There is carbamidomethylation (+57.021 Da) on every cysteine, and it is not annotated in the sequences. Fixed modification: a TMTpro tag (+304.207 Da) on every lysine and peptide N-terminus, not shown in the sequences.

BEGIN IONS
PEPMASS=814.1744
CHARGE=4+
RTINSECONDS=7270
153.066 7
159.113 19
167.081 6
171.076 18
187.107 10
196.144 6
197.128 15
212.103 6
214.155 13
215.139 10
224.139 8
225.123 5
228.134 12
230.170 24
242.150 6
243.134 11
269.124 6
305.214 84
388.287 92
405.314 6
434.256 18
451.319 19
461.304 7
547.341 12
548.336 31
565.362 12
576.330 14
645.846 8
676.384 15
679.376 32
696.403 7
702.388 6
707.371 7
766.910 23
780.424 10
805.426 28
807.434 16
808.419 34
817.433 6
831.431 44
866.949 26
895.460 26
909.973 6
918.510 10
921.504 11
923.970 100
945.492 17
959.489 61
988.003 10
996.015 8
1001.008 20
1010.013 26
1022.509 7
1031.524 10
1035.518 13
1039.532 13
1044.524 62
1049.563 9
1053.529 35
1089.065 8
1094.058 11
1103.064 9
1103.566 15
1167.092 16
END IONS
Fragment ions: nothing assigned
Matches: no reliable match
Observed mass: 3252.668 Da

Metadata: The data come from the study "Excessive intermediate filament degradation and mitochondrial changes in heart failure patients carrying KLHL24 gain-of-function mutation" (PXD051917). Sample origin: Homo sapiens. Enzymatic digestion was performed using trypsin. Instrument = Orbitrap Exploris 480; fragmentation = HCD.